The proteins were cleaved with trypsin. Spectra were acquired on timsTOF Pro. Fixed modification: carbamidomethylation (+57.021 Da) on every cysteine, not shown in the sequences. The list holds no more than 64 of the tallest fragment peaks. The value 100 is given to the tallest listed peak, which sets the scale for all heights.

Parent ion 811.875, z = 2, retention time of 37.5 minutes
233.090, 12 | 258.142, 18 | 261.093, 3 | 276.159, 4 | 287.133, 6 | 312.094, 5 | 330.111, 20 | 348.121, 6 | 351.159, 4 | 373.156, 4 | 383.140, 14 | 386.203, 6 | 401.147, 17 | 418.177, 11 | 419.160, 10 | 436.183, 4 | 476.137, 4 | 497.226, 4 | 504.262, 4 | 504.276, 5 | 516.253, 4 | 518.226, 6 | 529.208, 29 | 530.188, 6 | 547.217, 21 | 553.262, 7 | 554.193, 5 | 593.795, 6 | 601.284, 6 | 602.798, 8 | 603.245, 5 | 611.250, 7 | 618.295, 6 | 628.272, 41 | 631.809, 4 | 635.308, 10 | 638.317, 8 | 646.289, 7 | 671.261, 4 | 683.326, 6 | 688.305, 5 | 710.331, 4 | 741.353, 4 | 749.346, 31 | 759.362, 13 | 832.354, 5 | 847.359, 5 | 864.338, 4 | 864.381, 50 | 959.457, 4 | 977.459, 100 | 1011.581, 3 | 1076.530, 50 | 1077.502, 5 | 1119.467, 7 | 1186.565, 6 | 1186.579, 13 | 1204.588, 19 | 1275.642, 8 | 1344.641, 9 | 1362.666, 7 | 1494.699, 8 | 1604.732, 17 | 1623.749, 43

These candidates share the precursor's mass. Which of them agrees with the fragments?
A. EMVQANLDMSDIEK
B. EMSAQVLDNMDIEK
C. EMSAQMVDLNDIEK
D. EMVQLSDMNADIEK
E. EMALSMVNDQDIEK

Answer: B

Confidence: 99%
Marked peaks:
  977.46 y8
  1076.53 y9
  864.38 y7
  628.27 b6-H2O
  749.35 y6
  529.21 b5-H2O
  547.22 b5
  330.11 b3-H2O
  1204.59 y10
  258.14 y2-H2O
  401.15 b4-H2O
  759.36 b7
  1186.58 y10-H2O
  418.18 int MSAQ
  635.31 y5
  419.16 b4
  1344.64 y12-H2O
  1275.64 y11
  602.80 y10++
  638.32 y11++
  1362.67 y12
  1119.47 b10
  646.29 b6
  530.19 b5-NH3
  593.80 y10-H2O++
  348.12 b3
  386.20 int SAQV
  618.30 a6
  847.36 y7-NH3
  276.16 y2
  504.26 y4
  959.46 y8-H2O
  741.35 b7-H2O
  261.09 b2